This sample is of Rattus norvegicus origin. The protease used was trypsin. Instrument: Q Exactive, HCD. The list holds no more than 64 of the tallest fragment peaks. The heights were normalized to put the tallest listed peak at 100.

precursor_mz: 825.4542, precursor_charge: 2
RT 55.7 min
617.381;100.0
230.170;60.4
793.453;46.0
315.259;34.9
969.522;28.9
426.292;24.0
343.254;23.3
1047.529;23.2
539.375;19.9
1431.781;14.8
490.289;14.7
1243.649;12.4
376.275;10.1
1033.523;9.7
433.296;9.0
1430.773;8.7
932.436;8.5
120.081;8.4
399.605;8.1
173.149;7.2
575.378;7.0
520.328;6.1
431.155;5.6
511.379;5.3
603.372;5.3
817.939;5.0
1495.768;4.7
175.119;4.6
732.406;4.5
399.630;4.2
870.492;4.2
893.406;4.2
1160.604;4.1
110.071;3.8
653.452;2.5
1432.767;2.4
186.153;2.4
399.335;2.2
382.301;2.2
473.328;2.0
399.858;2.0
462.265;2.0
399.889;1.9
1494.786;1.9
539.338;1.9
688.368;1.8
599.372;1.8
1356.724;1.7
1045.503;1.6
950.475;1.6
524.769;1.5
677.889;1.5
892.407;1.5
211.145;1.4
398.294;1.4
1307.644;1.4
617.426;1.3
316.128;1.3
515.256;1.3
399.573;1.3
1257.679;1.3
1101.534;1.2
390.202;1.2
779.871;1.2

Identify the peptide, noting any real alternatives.
[TMT6plex]-IM[Oxidation]LPW[Dioxidation]DPSGK[TMT6plex] (highly likely)

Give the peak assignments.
[(211.15, "internal-LP"), (230.17, "whole tag"), (315.26, "a1"), (316.13, "internal-PW[Dioxidation]"), (343.25, "b1"), (376.28, "y1"), (426.29, "b2-CH4SO"), (431.16, "internal-PW[Dioxidation]D"), (433.30, "y2"), (490.29, "b2"), (520.33, "y3"), (539.38, "b3-CH4SO"), (575.38, "a3"), (599.37, "y4-H2O"), (603.37, "b3"), (617.38, "y4"), (732.41, "y5"), (793.45, "parent-CH4SO 2+"), (950.48, "y6"), (969.52, "b6-CH4SO"), (1033.52, "b6"), (1047.53, "y7"), (1160.60, "y8"), (1243.65, "y9-CH4SO"), (1307.64, "y9")]

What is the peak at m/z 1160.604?
For m/z 1160.604, the assignment is y8: the last 8 residues (LPWDPSGK), charge 1+.

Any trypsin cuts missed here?
The peptide contains none.

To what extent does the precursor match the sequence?
The m/z calculates to 825.4523, so the error is +2.3 ppm.

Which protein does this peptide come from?
Small ribosomal subunit protein uS3 (Rps3, P62909), residues 188 to 197 (other genes whose proteins hold it: 2).